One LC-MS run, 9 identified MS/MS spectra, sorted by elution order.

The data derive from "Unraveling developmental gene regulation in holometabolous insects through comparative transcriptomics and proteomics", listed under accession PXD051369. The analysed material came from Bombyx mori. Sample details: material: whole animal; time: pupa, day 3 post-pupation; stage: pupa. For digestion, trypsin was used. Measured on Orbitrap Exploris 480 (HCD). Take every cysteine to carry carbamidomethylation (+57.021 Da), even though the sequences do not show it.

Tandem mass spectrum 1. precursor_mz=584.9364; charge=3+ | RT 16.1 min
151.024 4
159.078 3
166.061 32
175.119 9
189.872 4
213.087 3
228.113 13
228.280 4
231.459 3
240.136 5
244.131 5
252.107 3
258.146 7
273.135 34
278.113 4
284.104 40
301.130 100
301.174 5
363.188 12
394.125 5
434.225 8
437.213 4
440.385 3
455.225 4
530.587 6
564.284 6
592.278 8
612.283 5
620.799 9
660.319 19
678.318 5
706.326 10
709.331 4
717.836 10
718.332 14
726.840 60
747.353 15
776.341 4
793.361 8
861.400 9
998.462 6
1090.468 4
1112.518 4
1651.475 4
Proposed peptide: YHPDKNHNSPEASEK [0.99]
Calculated monoisotopic mass: 1751.7863 Da
Mass error: +0.6 ppm
Order not shown by the fragments: Y1-H2, P10-E11, S13-K15
Annotated peaks: 159.078 int AS, 213.087 int PD, 244.131 int DK, 252.107 int NH, 258.146 y2-H2O, 273.135 a2, 301.130 b2, 363.188 y3, 434.225 y4, 455.225 int PDKN, 612.283 y11-NH3 2+, 620.799 y11 2+, 660.319 y6, 678.318 y12 2+, 706.326 int PDKNHN, 717.836 y13-H2O 2+, 718.332 y13-NH3 2+, 726.840 y13 2+, 747.353 y7, 861.400 y8, 998.462 y9, 1112.518 y10

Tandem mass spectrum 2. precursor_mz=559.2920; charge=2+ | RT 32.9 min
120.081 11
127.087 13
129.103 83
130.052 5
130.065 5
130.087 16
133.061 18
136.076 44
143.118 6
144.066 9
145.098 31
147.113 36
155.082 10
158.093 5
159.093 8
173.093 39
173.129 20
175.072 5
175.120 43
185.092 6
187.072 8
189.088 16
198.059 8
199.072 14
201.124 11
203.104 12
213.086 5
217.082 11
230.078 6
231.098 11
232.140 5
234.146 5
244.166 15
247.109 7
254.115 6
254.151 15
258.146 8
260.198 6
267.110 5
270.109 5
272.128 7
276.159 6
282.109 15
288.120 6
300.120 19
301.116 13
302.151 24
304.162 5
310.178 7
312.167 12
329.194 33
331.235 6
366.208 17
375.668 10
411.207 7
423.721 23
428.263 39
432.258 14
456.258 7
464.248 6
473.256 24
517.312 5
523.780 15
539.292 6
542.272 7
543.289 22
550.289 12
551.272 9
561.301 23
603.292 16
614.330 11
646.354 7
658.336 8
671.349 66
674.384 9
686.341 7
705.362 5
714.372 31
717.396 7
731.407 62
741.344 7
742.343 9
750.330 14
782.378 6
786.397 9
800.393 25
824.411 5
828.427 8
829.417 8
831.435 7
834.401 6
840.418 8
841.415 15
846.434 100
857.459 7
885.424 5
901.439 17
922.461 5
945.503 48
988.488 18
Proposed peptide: ATVDGLEKER [0.90]
Calculated monoisotopic mass: 1116.5775 Da
Mass error: -7.2 ppm
Order not shown by the fragments: none
Annotated peaks: 145.098 a2, 155.082 b2-H2O, 158.093 y1-NH3, 173.093 b2, 175.120 y1, 244.166 a3, 254.151 b3-H2O, 304.162 y2, 366.208 y6 2+, 423.721 y7 2+, 432.258 y3, 464.248 y8-H2O 2+, 473.256 y8 2+, 523.780 y9 2+, 543.289 y4-H2O, 550.289 prec-H2O 2+, 561.301 y4, 674.384 y5, 686.341 b7, 731.407 y6, 828.427 y7-H2O, 846.434 y7, 945.503 y8
Another precursor seems to contribute: DTTEGADVPGR [z=2] - 217.082 b2, 232.140 y2, 329.194 y3, 428.263 y4, 614.330 y6, 671.349 y7, 800.393 y8, 901.439 y9

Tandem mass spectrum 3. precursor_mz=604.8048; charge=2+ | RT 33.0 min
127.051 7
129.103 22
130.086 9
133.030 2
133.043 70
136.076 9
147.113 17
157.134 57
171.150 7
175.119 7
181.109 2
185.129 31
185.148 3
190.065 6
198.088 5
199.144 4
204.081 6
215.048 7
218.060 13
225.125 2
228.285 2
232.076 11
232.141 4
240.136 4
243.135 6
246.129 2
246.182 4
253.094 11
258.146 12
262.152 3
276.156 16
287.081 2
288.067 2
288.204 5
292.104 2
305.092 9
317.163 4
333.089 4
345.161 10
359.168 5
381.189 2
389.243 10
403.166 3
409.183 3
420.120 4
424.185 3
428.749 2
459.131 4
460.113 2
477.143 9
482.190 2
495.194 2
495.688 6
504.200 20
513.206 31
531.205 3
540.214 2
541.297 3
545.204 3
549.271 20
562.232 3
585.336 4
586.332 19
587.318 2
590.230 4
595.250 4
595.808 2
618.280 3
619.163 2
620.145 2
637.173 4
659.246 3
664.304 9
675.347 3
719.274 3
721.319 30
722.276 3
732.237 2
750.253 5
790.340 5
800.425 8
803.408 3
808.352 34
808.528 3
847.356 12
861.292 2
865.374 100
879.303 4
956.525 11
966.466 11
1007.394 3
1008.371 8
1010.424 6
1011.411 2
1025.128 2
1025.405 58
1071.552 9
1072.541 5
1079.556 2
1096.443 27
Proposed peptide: HDGVSQPAEIR [0.90]
Calculated monoisotopic mass: 1207.5945 Da
Mass error: +0.4 ppm
Order not shown by the fragments: G3-V4, S5-Q6, P7-E9
Annotated peaks: 175.119 y1, 253.094 b2, 288.204 y2, 292.104 b3-H2O, 381.189 a4, 409.183 b4, 585.336 y5, 595.808 prec-H2O 2+, 800.425 y7, 956.525 y9, 1071.552 y10
Another precursor seems to contribute: LACGSGDCIEK [z=2] - 147.113 y1, 185.129 b2, 276.156 y2, 345.161 b3, 389.243 y3, 549.271 y4, 721.319 y6, 808.352 y7, 865.374 y8, 1025.405 y9, 1096.443 y10

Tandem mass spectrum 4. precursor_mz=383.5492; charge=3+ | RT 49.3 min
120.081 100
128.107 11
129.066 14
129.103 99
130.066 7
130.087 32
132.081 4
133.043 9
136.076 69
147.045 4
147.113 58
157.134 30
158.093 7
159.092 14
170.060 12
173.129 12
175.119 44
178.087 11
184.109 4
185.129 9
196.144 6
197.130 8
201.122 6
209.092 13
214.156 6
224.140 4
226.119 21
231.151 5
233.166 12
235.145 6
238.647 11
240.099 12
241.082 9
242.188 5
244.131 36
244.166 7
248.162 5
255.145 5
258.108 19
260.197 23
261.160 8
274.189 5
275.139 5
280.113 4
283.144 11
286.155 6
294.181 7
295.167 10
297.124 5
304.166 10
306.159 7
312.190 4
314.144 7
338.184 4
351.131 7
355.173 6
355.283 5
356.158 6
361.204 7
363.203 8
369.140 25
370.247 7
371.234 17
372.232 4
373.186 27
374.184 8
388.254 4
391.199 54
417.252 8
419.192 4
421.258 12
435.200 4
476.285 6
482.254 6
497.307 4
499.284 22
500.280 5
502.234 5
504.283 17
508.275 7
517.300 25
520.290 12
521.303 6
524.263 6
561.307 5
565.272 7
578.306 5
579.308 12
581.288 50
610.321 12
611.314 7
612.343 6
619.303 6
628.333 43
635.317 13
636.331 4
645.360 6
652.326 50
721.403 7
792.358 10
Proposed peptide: DKFLQEQIK [0.99]
Calculated monoisotopic mass: 1147.6237 Da
Mass error: +1.8 ppm
Order not shown by the fragments: D1-K2
Annotated peaks: 120.081 imm F, 129.103 y1-H2O, 130.087 y1-NH3, 147.113 y1, 226.119 b2-H2O, 242.188 y2-H2O, 244.131 b2, 260.197 y2, 363.203 a3, 370.247 y3-H2O, 371.234 y3-NH3, 373.186 b3-H2O, 388.254 y3, 391.199 b3, 476.285 a4, 499.284 y4-H2O, 504.283 b4, 517.300 y4, 628.333 y5-NH3, 645.360 y5

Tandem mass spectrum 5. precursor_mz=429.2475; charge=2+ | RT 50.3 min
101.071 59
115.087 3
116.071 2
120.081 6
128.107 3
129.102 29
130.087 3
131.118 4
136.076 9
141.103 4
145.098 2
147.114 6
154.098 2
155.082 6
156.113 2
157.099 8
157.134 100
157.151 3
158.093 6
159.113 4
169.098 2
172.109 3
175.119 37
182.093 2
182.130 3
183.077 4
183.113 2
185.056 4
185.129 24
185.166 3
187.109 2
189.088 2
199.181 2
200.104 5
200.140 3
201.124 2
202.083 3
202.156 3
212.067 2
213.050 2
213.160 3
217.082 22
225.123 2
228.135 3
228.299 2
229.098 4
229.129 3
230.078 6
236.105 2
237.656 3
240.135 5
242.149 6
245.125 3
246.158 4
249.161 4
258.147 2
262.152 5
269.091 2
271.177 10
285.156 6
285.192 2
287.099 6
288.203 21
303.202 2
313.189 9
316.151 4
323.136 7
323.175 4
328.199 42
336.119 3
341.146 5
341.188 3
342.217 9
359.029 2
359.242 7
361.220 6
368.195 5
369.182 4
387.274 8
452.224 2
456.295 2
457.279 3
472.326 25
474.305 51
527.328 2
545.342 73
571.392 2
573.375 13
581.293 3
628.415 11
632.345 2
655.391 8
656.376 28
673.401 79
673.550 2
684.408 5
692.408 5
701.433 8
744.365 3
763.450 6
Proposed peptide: DNGVLIAR [0.90]
Calculated monoisotopic mass: 856.4767 Da
Mass error: +4.4 ppm
Order not shown by the fragments: D1-N2
Annotated peaks: 158.093 y1-NH3, 175.119 y1, 202.083 a2, 212.067 b2-H2O, 213.050 b2-NH3, 229.129 y2-NH3, 230.078 b2, 246.158 y2, 269.091 b3-H2O, 287.099 b3, 342.217 y3-NH3, 359.242 y3, 472.326 y4, 571.392 y5, 628.415 y6
Another precursor seems to contribute: ALQASVLR [z=2] - 185.129 b2, 288.203 y2, 313.189 b3, 387.274 y3, 474.305 y4, 545.342 y5, 673.401 y6

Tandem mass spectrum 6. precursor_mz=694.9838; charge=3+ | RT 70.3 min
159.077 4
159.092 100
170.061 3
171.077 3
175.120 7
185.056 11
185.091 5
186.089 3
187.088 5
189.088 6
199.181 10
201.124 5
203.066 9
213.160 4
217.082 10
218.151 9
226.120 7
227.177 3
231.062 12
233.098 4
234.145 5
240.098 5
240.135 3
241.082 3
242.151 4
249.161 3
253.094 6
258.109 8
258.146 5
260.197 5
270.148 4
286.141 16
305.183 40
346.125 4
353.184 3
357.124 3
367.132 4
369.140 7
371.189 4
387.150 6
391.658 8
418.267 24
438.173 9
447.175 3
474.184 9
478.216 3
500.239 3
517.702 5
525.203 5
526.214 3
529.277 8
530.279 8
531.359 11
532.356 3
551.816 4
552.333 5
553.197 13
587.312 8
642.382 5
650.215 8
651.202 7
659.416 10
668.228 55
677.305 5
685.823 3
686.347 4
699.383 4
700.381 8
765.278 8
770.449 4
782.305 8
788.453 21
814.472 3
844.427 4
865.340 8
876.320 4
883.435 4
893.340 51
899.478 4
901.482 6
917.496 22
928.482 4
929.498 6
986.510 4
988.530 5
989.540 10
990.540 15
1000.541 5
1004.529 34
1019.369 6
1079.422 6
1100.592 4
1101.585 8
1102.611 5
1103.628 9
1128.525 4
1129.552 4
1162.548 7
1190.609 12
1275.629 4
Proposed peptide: DDANHDPQWSEEQIISAK [0.99]
Calculated monoisotopic mass: 2081.9290 Da
Mass error: +0.3 ppm
Order not shown by the fragments: A3-H5, Q13-I14, A17-K18
Annotated peaks: 159.077 int SA, 159.092 imm W, 186.089 int AN, 189.088 int SE-CO, 199.181 int II-CO, 201.124 y2-NH3, 203.066 a2, 217.082 int SE, 218.151 y2, 226.120 int PQ, 227.177 int II, 231.062 b2, 240.098 int EQ-H2O, 242.151 int QI, 253.094 int HD, 258.109 int EQ, 305.183 y3, 346.125 int SEE, 369.140 int EEQ-H2O, 387.150 int EEQ, 418.267 y4, 438.173 b8-H2O 2+, 447.175 b8 2+, 474.184 int SEEQ, 500.239 int EEQI, 525.203 a5, 553.197 b5, 642.382 y6-NH3, 650.215 b6-H2O, 651.202 b6-NH3, 659.416 y6, 668.228 b6, 765.278 b7, 770.449 y7-H2O, 788.453 y7, 865.340 a8, 876.320 b8-NH3, 893.340 b8, 899.478 y8-H2O, 917.496 y8, 986.510 y9-H2O, 1004.529 y9, 1079.422 b9, 1190.609 y10

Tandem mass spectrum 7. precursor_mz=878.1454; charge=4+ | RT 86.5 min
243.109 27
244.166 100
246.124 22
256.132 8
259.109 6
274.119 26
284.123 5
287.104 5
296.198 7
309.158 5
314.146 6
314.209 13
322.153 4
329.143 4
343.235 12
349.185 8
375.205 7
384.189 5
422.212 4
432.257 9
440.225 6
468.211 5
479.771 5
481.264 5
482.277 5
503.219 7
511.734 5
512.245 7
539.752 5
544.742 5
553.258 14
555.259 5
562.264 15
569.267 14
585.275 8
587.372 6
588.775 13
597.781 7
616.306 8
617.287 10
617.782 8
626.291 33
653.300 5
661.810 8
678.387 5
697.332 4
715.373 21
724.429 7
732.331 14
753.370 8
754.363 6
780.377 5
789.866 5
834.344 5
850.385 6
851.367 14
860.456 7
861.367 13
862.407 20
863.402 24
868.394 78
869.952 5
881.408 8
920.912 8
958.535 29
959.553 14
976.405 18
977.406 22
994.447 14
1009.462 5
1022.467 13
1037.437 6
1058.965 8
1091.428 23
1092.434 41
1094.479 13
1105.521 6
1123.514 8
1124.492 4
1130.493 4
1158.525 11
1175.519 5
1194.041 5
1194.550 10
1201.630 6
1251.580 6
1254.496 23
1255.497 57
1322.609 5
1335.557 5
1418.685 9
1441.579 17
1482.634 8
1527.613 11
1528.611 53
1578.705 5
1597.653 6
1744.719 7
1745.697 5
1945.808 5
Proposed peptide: NQADRPADPGTAGAAEFDFCGCGWPHHMLVPK [0.99]
Calculated monoisotopic mass: 3508.5499 Da
Mass error: +0.7 ppm
Order not shown by the fragments: N1-Q2, D4-R5, P6-A7, P9-G10, G21-C22, G23-W24, P25-H26, H27-M28, P31-K32
Annotated peaks: 243.109 b2, 244.166 y2, 256.132 int PGT, 284.123 int PAD, 314.146 b3, 343.235 y3, 384.189 int PGTAG, 440.225 int ADRP, 479.771 y8 2+, 481.264 int HMLV, 503.219 b10-NH3 2+, 511.734 b10 2+, 553.258 b11-H2O 2+, 562.264 b11 2+, 585.275 b5, 588.775 b12-H2O 2+, 597.781 b12 2+, 616.306 int PHHML, 617.287 b13-H2O 2+, 617.782 b13-NH3 2+, 626.291 b13 2+, 653.300 b14-NH3 2+, 661.810 b14 2+, 697.332 b15 2+, 715.373 int PHHMLV, 724.429 y6, 753.370 b7, 789.866 y13 2+, 850.385 b8-H2O, 851.367 b8-NH3, 863.402 y14 2+, 868.394 b8, 881.408 y24 3+, 920.912 y15 2+, 958.535 y8, 994.447 y16 2+, 1022.467 b10, 1037.437 b20-H2O 2+, 1058.965 y17 2+, 1094.479 y18 2+, 1105.521 b11-H2O, 1123.514 b11, 1158.525 y20 2+, 1194.041 y21 2+, 1194.550 b12, 1201.630 y10, 1251.580 b13, 1322.609 b14, 1418.685 y12, 1527.613 b28 2+, 1578.705 y13

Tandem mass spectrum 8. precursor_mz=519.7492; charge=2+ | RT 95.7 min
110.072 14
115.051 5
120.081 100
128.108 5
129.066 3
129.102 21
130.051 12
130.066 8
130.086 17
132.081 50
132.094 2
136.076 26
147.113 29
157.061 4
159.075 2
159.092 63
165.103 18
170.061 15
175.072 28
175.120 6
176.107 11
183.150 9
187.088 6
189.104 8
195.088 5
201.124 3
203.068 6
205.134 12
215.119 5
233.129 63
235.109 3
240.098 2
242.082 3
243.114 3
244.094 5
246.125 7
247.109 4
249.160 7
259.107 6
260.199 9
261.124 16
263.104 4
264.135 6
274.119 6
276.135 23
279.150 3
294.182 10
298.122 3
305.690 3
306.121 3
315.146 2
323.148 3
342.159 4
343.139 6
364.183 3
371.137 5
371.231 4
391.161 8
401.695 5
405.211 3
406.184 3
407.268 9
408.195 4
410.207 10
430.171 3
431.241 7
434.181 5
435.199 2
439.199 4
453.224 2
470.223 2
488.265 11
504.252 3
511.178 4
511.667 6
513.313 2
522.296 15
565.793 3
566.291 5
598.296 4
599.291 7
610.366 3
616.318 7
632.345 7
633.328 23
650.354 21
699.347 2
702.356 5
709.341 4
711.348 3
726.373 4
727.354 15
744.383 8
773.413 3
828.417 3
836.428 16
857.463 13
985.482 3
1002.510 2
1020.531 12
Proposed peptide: DSWQDFLK [0.99]
Calculated monoisotopic mass: 1037.4818 Da
Mass error: +2.0 ppm
Order not shown by the fragments: D1-S2
Annotated peaks: 120.081 imm F, 129.102 y1-H2O, 130.086 y1-NH3, 147.113 y1, 159.092 imm W, 175.072 a2, 203.068 b2, 260.199 y2, 371.137 b3-H2O, 391.161 int QDF, 407.268 y3, 410.207 y6-NH3 2+, 504.252 int QDFL, 522.296 y4, 632.345 y5-H2O, 633.328 y5-NH3, 650.354 y5, 836.428 y6

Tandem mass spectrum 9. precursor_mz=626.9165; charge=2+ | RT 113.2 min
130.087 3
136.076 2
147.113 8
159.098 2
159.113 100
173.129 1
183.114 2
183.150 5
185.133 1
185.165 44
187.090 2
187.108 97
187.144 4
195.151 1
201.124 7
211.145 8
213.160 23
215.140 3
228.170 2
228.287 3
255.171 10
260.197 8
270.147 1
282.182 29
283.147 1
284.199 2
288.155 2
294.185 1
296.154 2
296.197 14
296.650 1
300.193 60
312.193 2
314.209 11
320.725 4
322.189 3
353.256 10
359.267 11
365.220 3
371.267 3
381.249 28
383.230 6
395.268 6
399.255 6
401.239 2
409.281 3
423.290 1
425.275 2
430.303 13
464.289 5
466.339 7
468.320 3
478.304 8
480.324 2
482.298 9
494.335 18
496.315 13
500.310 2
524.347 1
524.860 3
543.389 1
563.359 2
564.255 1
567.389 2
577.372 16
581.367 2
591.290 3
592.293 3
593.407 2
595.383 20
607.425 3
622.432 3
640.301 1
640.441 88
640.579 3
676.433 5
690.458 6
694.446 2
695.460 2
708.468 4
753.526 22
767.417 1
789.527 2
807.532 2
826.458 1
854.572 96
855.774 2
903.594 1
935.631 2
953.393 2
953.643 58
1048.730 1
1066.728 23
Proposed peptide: SVIVTLPLAVLK [0.99]
Calculated monoisotopic mass: 1251.8166 Da
Mass error: +1.5 ppm
Order not shown by the fragments: S1-V2
Annotated peaks: 130.087 y1-NH3, 147.113 y1, 159.113 a2, 173.129 int VT-CO, 183.114 int VT-H2O, 183.150 int LP-CO, 185.165 int VI-CO, 187.108 b2, 187.144 int TL-CO, 201.124 int VT, 211.145 int LP, 213.160 int VI, 215.140 int TL, 260.197 y2, 282.182 b3-H2O, 284.199 int LAV, 294.185 int TLP-H2O, 296.197 int IVT-H2O, 300.193 b3, 312.193 int TLP, 314.209 int IVT, 320.725 y6 2+, 359.267 y3, 381.249 b4-H2O, 395.268 int LPLA, 425.275 int TLPL, 430.303 y4, 468.320 y9-H2O 2+, 482.298 b5-H2O, 494.335 int PLAVL, 500.310 b5, 524.860 y10-H2O 2+, 543.389 y5, 595.383 b6-H2O, 640.441 y6, 753.526 y7, 854.572 y8, 935.631 y9-H2O, 953.643 y9, 1066.728 y10